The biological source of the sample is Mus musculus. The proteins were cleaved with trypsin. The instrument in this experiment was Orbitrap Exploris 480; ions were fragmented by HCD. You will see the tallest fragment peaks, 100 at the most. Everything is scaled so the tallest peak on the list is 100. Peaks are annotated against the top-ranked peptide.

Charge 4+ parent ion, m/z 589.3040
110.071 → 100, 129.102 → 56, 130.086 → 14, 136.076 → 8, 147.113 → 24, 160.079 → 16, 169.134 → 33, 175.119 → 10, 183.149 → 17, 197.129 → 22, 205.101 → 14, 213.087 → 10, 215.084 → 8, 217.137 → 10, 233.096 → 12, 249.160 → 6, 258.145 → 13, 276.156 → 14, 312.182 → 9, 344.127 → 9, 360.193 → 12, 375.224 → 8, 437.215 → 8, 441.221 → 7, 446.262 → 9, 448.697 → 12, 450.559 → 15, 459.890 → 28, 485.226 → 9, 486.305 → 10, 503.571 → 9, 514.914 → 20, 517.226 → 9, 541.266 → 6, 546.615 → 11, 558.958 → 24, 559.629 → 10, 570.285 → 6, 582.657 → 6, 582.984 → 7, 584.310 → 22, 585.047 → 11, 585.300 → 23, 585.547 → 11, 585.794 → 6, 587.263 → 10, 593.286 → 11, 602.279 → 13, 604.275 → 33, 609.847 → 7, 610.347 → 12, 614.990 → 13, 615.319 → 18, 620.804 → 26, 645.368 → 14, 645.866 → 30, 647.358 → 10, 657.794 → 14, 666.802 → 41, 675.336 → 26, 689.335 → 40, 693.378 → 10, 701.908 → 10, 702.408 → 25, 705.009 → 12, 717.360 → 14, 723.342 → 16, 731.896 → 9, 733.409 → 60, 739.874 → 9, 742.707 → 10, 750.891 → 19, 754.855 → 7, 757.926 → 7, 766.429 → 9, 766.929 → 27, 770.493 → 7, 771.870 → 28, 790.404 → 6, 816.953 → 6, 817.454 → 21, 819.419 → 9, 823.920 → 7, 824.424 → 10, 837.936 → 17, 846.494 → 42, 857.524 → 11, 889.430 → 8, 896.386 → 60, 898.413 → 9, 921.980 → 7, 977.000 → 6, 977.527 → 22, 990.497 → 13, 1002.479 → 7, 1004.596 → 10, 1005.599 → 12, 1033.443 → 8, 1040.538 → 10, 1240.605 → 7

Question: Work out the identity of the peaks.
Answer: {"y1 +K": 147.113, "y2 +E": 276.156, "y3 +V": 375.224, "y4 +A": 446.262, "y7 +SSL": 733.409, "y8 +L": 846.494, "y9 +M": 977.527, "y13^2": 693.378, "y14^2 +D": 750.891, "y15^2 +H": 819.419, "y15^3": 546.615, "y16^3 +I": 584.310, "y18^2 +SD": 977.000, "y19^3 +C(+57.02)": 705.009, "y20^3 +L": 742.707, "b5": 604.275, "b6 +I": 717.360, "b8^2 +HD": 485.226, "b11 +TLG": 1240.605, "b11^2": 620.804, "b12^2 +H": 689.335, "b12^3": 459.890, "b13^2 +M": 754.855, "b13^3": 503.571, "b14^3 +L": 541.266, "b18^2": 990.497, "y1-H2O": 129.102, "y1-NH3": 130.086, "y2-H2O": 258.145, "b16-H2O^2": 889.430, "precursor-NH3^4": 585.047, "imm. H": 110.071, "precursor-NH3^4 isotope": 585.300, "precursor-NH3^4 2nd isotope": 585.547, "precursor-NH3^4 3rd isotope": 585.794}

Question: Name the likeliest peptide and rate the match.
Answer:
* KLC(+57.02)SDIHDTLGHMLSSLAVEK | 0.99
Probably mixed in: MTELADVFSGVKPLTR [z=3] - y1 175.119, b2 233.096, y4 486.305, y7 770.493, y8 857.524, y9 1004.596